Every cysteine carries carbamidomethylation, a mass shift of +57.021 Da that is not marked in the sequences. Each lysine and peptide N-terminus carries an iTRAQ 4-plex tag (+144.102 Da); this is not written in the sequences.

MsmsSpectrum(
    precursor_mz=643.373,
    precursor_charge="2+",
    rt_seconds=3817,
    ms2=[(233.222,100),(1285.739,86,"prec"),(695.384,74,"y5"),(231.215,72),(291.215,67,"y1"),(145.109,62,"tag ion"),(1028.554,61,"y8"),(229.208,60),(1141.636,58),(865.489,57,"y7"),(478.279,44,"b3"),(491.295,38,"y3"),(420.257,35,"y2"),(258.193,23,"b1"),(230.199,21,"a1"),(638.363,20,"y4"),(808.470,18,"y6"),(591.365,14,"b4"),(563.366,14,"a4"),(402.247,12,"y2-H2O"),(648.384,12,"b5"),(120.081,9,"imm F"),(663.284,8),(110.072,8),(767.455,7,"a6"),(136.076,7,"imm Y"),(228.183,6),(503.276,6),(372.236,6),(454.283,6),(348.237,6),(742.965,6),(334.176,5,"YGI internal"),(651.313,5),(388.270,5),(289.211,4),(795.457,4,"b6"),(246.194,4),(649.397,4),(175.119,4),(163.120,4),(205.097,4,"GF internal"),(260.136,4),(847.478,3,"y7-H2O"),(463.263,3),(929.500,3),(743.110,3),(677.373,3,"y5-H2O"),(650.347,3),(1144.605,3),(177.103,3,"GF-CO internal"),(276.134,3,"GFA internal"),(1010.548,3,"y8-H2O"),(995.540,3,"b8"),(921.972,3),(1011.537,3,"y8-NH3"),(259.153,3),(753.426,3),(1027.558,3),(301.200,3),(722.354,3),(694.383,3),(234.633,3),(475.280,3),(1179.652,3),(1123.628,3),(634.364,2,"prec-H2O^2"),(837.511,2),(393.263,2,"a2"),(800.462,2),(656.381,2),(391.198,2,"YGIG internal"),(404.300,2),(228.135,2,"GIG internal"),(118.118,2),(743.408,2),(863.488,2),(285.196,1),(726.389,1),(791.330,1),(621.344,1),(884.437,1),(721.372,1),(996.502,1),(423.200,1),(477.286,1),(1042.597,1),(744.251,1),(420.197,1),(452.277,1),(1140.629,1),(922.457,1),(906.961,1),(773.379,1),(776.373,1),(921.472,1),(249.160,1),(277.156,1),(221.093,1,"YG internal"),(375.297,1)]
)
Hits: {"LYGIGFAEK": "high"}
Theoretical neutral mass: 1284.7322 Da
Share of listed intensity explained: 61%
Cleavages seen: 8 of 8
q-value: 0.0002
Order not fixed by the main ion series: none

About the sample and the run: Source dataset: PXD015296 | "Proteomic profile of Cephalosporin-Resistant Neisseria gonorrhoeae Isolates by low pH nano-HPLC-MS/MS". Source organism: Neisseria gonorrhoeae. Experimental condition: material: cells; medium: GC agar; time: 20 h growth; extract: whole-cell lysate, tryptic peptides; itraq channels: reference strain ATCC 49226 (114) and three cephalosporin-resistant clinical isolates (115, 116, 117). Proteins were proteolysed with trypsin. MS/MS acquired on Q Exactive.